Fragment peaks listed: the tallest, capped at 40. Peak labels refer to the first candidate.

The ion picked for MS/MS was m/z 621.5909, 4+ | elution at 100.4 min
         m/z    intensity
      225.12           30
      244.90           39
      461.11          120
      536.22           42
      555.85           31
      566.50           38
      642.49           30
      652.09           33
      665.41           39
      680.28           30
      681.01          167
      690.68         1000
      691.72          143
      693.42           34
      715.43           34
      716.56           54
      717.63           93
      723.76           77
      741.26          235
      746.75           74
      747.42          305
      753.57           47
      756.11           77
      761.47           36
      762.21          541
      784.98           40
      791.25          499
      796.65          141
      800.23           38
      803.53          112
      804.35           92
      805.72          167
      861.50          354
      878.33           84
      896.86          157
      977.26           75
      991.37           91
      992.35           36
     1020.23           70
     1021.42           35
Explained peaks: 461.11 y13+++, 690.68 y13++, 715.43 y7, 717.63 y20-H2O+++, 747.42 y14++ or b21+++, 762.21 y21+++ or b14-H2O++, 791.25 y22+++, 803.53 y15++, 861.50 y16++, 878.33 b8, 896.86 y17++, 991.37 b9, 992.35 b9 M+1, 1020.23 y19++
Call: LSDESC[+57.0215]ADILPLVKKVTKAIGPE 99%
Modifications: carbamidomethylation on C6
Chemical formula: C109H187N27O36S
Calculated monoisotopic mass: 2482.3353 Da
Precursor mass error: -0.3 ppm
Intensity explained: 65%
Backbone bonds with an ion: 8 of 22
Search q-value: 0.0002
Protein's organism: Schizosaccharomyces pombe
Stretches of unproven order: S2-E4, S5-C6, P11-V16, T17-E23

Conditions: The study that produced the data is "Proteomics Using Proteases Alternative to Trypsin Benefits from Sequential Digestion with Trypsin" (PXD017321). Organism of origin: Schizosaccharomyces pombe OY26. Sample details: strain: oy26; material: whole cell lysate; extract: in-gel digest with GluC. Proteins were cut into peptides with Glu-C. Fragmentation: CID; instrument: LTQ Orbitrap Elite. MS2 resolution: low (0.5 m/z tolerance).